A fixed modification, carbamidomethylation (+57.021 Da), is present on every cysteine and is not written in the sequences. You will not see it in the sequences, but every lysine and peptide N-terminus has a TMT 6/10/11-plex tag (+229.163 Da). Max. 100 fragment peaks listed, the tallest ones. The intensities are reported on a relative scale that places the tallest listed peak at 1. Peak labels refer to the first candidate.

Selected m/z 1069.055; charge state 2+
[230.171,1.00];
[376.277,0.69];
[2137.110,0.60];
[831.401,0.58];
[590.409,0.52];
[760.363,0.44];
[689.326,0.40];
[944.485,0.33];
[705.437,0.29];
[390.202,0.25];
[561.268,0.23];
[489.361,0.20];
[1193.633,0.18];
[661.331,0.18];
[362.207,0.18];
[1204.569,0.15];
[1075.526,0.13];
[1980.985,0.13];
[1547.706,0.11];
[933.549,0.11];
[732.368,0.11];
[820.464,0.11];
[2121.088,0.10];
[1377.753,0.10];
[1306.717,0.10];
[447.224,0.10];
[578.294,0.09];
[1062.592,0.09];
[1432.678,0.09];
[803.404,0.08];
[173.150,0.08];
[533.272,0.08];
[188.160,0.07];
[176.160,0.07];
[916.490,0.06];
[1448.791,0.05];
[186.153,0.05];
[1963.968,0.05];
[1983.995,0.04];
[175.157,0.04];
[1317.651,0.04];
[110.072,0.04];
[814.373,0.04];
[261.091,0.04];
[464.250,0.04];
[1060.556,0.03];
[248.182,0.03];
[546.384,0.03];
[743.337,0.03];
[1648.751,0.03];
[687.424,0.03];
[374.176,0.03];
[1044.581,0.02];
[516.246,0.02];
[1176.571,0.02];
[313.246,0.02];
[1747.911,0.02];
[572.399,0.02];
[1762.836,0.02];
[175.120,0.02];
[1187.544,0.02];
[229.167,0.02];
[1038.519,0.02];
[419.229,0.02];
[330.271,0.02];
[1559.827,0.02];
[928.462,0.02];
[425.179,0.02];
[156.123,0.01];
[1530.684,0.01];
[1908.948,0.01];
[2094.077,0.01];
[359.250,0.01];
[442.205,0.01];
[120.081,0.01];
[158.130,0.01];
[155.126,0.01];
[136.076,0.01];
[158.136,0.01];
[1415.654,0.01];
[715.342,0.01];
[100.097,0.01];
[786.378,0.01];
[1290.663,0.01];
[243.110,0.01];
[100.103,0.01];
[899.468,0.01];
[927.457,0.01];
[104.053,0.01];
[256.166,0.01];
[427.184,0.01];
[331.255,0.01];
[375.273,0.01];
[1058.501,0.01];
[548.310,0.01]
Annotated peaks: 376.277 (y1 +K) | 489.361 (y2 +L) | 590.409 (y3 +T) | 705.437 (y4 +D) | 820.464 (y5 +D) | 933.549 (y6 +L) | 1062.592 (y7 +E) | 1193.633 (y8 +M) | 1306.717 (y9 +I) | 1377.753 (y10 +A) | 1448.791 (y11 +A) | 1747.911 (y14 +GNQ) | 390.202 (b1 +C) | 447.224 (b2 +G) | 561.268 (b3 +N) | 689.326 (b4 +Q) | 760.363 (b5 +A) | 831.401 (b6 +A) | 944.485 (b7 +I) | 1075.526 (b8 +M) | 1204.569 (b9 +E) | 1317.651 (b10 +L) | 1432.678 (b11 +D) | 1547.706 (b12 +D) | 1648.751 (b13 +T) | 359.250 (y1-NH3) | 572.399 (y3-H2O) | 687.424 (y4-H2O) | 1044.581 (y7-H2O) | 1559.827 (y12-NH3) | 743.337 (b5-NH3) | 814.373 (b6-NH3) | 927.457 (b7-NH3) | 1058.501 (b8-NH3) | 1187.544 (b9-NH3) | 1415.654 (b11-NH3) | 1530.684 (b12-NH3) | 362.207 (a1) | 419.229 (a2) | 533.272 (a3) | 661.331 (a4) | 732.368 (a5) | 803.404 (a6) | 916.490 (a7) | 1176.571 (a9) | 2137.110 (parent) | 243.110 (int NQ) | 256.166 (int AAI) | 261.091 (int ME) | 374.176 (int IME) | 104.053 (immonium M) | 230.171 (cleaved tag)
Match: CGNQAAIMELDDTLK
Certainty: 0.99
Alternative assignments: -
Mods: only the fixed ones
Molecular formula: C84[13C]8H155N21[15N]2O30S2
Calculated monoisotopic mass: 2136.0961 Da
Intensity explained: 86%
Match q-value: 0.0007
Residues whose order the peaks leave open: none

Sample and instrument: This one is from Homo sapiens. Recorded for this sample: strain: iPSC line with NKX2-1 GFP and SFTPC tdTomato reporters; material: iPSC-derived alveolar epithelial type 2 cells; genotype: doxycycline-inducible KRAS G12D in AAVS1; extract: whole proteome; tmt mix: doxycycline vs vehicle. The peptides come from proteins digested with trypsin. Spectrometer: Q Exactive HF-X. The software merged each recognised isotope cluster into one peak at charge 1.